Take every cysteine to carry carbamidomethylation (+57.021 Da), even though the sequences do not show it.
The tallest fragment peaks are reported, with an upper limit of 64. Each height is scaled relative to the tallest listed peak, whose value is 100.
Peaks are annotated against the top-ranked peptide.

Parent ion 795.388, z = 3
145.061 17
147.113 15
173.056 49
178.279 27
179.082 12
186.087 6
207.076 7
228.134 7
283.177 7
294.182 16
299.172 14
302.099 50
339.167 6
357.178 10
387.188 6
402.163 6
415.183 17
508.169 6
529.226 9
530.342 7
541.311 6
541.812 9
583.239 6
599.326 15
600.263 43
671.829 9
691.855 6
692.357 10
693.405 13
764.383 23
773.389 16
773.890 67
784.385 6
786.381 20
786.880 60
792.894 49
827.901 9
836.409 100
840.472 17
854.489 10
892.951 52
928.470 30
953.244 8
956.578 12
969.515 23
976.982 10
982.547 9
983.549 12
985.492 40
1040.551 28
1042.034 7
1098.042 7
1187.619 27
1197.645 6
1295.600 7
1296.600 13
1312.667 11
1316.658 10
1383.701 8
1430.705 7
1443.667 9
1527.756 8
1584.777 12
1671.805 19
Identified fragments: 147.113 y1 +K, 530.342 y4 +NRL, 693.405 y5 +Y, 840.472 y6 +F, 969.515 y7 +E, 1040.551 y8 +A, 1187.619 y9 +F, 1316.658 y10 +E, 1430.705 y11 +N, 1527.756 y12 +P, 764.383 y12^2, 1584.777 y13 +G, 792.894 y13^2, 1671.805 y14 +S, 836.409 y14^2, 892.951 y15^2 +I, 928.470 y16^2 +A, 985.492 y17^2 +N, 1042.034 y18^2 +L, 173.056 b1 +[Carbamyl]-E, 302.099 b2 +E, 415.183 b3 +L, 529.226 b4 +N, 600.263 b5 +A, 784.385 y13-NH3^2, 827.901 y14-NH3^2, 976.982 y17-NH3^2, 1098.042 y19-NH3^2, 583.239 b5-NH3, 145.061 a1, 387.188 a3, 186.087 internal-NA, 228.134 internal-LN, 299.172 internal-LNA, 339.167 internal-ELN-H2O, 357.178 internal-ELN
Call: [Carbamyl]-EELNAISGPNEFAEFYNRLK (probable, 90%)
PTMs: carbamylation on the N-terminus
Elemental formula: C106H158N28O35
Bond coverage: 17 of 19
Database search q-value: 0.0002
Residues the ladder does not order: N17-L19

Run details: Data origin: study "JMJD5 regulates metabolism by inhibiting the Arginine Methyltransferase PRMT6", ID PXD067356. Species listed for the study: Homo sapiens and Mus musculus. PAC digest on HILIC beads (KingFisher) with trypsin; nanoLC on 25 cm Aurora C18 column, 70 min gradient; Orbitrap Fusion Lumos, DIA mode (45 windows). The sample: genotype: JMJD5 wild type. Protease: trypsin. Run on Orbitrap Fusion Lumos, fragmented with HCD.